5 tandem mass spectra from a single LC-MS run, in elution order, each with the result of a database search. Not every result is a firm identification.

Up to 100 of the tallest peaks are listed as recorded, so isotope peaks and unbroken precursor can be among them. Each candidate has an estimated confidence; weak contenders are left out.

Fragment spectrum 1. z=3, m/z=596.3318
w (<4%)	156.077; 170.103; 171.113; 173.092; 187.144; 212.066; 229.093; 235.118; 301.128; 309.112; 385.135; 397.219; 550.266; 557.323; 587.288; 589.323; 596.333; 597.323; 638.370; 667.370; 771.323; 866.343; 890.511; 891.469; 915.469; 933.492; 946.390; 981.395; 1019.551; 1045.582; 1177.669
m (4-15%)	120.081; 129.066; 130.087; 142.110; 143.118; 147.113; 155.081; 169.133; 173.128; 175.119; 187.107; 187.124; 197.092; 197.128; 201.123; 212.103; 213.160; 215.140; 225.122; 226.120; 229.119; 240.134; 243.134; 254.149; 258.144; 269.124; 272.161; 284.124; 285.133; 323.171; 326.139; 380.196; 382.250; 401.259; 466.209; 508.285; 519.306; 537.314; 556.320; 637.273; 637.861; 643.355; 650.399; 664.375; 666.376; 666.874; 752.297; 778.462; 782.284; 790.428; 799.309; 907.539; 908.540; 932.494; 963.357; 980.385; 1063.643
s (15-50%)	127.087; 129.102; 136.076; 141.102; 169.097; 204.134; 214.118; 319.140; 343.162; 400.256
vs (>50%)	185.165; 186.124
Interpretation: NVELGPNGVEKIHPVGK
Estimated probability: 99%
Formula: C79H131N23O24; Mass error: -0.1 ppm; Cleavages seen: 11 of 16; Source protein: Malate dehydrogenase (AA0117_g8446, A0A177DJU9); Measured neutral mass: 1785.974 Da; Cleavage: one end was not made by the enzyme; Order taken from the database: N1-V2, N7-V9, E10-K11, P14-V15
Assignments: 186.12 a2, 129.10 y1-H2O, 400.26 y4, 214.12 b2, 204.13 y2, 343.16 b3, 666.38 y13^2, 147.11 y1, 269.12 int(GPN), 537.31 y5, 666.87 y13^2 M+1, 907.54 y8, 130.09 y1-NH3, 637.86 y12^2, 401.26 y4 M+1, 197.09 b2-NH3, 187.11 y2-NH3, 254.15 int(PVG), 908.54 y8 M+1, 650.40 y6, 508.29 int(EKIH), 667.37 y13^2 M+2, 1177.67 y11, 890.51 y8-NH3, 596.33 p^3

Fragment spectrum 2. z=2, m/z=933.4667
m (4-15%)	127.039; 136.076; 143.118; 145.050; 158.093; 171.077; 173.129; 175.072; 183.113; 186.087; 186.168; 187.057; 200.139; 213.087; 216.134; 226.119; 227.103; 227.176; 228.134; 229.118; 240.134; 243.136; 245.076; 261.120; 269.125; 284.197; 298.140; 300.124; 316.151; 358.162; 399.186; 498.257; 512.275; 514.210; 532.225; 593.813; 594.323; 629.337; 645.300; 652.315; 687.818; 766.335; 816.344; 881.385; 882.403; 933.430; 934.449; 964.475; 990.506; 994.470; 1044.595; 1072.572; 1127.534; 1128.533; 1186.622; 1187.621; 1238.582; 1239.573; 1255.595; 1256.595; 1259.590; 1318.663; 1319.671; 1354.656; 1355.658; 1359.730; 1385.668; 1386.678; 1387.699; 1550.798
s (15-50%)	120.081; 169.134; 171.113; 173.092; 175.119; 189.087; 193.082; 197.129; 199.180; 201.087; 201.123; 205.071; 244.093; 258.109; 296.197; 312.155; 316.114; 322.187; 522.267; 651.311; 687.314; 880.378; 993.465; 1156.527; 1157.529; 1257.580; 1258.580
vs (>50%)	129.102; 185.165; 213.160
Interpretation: ISDPVVQYRETVNATSS
Estimated probability: 90%
Formula: C79H128N22O30; Mass error: +1.2 ppm; Cleavages seen: 9 of 16; Source protein: Elongation factor 2 (AA0117_g10212, A0A177DKK1); Measured neutral mass: 1864.919 Da; Cleavage: one end was not made by the enzyme; Order taken from the database: I1-S2, P4-V5, R9-E10, T11-V12, N13-T15
Assignments: 201.12 b2, 193.08 y2, 1354.66 y12, 1255.60 y11, 316.15 b3, 512.28 b5, 136.08 Imm-Y, 298.14 b3-H2O, 1127.53 y10, 175.07 y2-H2O, 1355.66 y12 M+1, 173.13 a2, 1187.62 b10, 1238.58 y11-NH3, 1256.60 y11 M+1, 183.11 b2-H2O, 964.48 y9, 1128.53 y10 M+1, 1387.70 b12, 1550.80 y14, 1359.73 a12

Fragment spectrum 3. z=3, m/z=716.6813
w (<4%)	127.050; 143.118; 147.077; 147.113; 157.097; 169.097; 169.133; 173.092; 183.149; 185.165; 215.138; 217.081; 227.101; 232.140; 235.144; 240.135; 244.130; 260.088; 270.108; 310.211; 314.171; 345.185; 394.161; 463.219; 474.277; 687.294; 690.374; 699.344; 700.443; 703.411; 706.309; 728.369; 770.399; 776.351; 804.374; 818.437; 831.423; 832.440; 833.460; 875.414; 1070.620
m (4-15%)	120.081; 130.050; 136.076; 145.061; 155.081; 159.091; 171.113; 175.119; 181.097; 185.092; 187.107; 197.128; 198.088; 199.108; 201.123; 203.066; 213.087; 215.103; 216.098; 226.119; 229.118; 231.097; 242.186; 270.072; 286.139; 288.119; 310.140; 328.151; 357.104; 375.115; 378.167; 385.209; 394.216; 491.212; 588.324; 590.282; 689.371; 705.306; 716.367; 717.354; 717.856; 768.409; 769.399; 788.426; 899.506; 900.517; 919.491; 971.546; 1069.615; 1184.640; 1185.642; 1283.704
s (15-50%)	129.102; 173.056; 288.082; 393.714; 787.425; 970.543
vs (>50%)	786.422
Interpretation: DGDSPTEYVDVAIPTNNKGR
Estimated probability: 99%
Formula: C90H142N26O35; Mass error: +4.2 ppm; Cleavages seen: 14 of 19; Source protein: Small ribosomal subunit protein uS2 (RPS0, A0A177E320); Measured neutral mass: 2147.022 Da; Cleavage: one end was not made by the enzyme; Order taken from the database: D1-G2, P5-Y8, N17-K18
Assignments: 786.42 y7, 787.43 y7 M+1, 288.08 b3, 970.54 y9, 393.71 y7^2, 173.06 b2, 899.51 y8, 136.08 Imm-Y, 199.11 int(PT), 328.15 int(PTE), 171.11 int(VA), 1184.64 y11, 971.55 y9 M+1, 705.31 int(PTEYVD), 769.40 y7-NH3, 310.14 int(PTE-H2O), 689.37 y6, 788.43 y7 M+2, 491.21 int(PTEY), 145.06 a2, 286.14 int(SPT), 175.12 y1, 1185.64 y11 M+1, 181.10 int(PT-H2O), 394.22 y7^2 M+1, 1069.62 y10, 375.12 b4, 270.07 b3-H2O, 203.07 int(DS), 216.10 int(TN), 231.10 int(TE), 588.32 y5, 900.52 y8 M+1, 198.09 int(TN-H2O), 378.17 int(YVD), 357.10 b4-H2O, 215.10 int(VD), 187.11 int(VD-CO), 385.21 int(VDVA), 213.09 int(TE-H2O), 768.41 y7-H2O, 1283.70 y12, 590.28 int(PTEYV), 185.09 int(SP), 1070.62 y10 M+1, 770.40 y7-NH3 M+1, 706.31 int(PTEYVD) M+1, 394.16 int(TEY), 345.19 y6^2, 143.12 int(VA-CO), 260.09 a3, 690.37 y6 M+1, 474.28 y4, 314.17 int(VDV), 157.10 int(SP-CO), 232.14 y2

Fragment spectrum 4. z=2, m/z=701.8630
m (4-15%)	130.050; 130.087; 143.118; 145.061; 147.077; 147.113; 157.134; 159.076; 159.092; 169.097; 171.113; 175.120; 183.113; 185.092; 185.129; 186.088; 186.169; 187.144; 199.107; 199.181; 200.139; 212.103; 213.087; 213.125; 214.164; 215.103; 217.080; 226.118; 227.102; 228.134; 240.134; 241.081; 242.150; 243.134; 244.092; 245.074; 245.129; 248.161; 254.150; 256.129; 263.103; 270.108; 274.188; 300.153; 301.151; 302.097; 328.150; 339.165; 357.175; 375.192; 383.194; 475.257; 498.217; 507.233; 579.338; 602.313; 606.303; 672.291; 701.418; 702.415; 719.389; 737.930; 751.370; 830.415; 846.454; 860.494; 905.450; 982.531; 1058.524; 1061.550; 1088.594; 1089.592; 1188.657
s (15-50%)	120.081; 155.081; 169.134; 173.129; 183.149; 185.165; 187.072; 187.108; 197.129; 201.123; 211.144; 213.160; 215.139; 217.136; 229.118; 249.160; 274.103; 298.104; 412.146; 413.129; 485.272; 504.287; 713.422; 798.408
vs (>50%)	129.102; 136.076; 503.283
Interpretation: QGEDIFPIPGTTK
Estimated probability: 99%
Formula: C63H99N15O21; Mass error: -1.8 ppm; Cleavages seen: 7 of 12; Source protein: Aldo-keto reductase yakc [NADP(+)] (AA0117_g10510, A0A177DGT1); Measured neutral mass: 1401.711 Da; Cleavage: one end was not made by the enzyme; Order taken from the database: Q1-G2, D4-I5, P7-I8, P9-T11
Assignments: 503.28 y5, 129.10 y1-H2O, 120.08 Imm-F, 413.13 b4-NH3, 412.15 b4-H2O, 485.27 y5-H2O, 713.42 y7, 504.29 y5 M+1, 298.10 b3-NH3, 147.11 y1, 860.49 y8, 357.18 int(PGTT), 186.09 b2, 1089.59 y10 M+1, 256.13 int(PGT), 672.29 b6-H2O, 248.16 y2, 130.09 y1-NH3, 302.10 int(GED), 1088.59 y10

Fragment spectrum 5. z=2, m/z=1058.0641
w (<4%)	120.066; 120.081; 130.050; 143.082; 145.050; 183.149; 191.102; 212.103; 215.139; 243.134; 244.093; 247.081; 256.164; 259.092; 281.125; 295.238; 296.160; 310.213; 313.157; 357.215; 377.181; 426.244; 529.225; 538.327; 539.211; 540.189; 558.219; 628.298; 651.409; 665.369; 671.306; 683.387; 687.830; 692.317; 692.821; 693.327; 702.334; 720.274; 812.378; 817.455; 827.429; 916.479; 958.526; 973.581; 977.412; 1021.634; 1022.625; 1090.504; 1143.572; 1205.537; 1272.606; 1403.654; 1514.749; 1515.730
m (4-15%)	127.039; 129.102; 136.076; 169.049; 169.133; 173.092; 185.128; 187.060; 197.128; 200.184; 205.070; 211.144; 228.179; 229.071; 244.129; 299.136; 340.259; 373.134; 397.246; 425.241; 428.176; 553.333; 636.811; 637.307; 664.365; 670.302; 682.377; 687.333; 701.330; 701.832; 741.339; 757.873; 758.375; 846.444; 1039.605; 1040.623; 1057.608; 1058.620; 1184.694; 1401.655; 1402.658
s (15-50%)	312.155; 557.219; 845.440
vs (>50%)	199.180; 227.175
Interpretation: LLIPVDLKEYPSNEEIAAT
Estimated probability: 70%
Measured neutral mass: 2114.114 Da
Assignments: 227.18 b2, 199.18 a2, 312.16 int(PVD), 557.22 int(PSNEE), 425.24 int(IPVD), 228.18 b2 M+1, 244.13 y3-H2O, 428.18 int(PSNE), 173.09 y2-H2O, 670.30 int(PSNEEI), 553.33 int(PVDLK), 682.38 int(PVDLKE), 340.26 b3, 136.08 Imm-Y, 200.18 a2 M+1, 299.14 int(PSN), 373.13 int(NEE), 1184.69 b10, 558.22 int(PSNEE) M+1, 191.10 y2, 313.16 int(PVD) M+1, 1205.54 y11-H2O, 1021.63 b9, 651.41 b6, 426.24 int(IPVD) M+1, 357.22 y4-H2O, 120.07 y1, 281.13 int(PSN-H2O), 671.31 int(PSNEEI) M+1, 310.21 int(IPV), 256.16 int(IAA)

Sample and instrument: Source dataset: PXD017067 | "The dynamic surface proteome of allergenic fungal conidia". Experimental condition: organism: Alternaria alternata; material: resting conidia. Enzymatic digestion was performed using trypsin. Instrument | Q Exactive.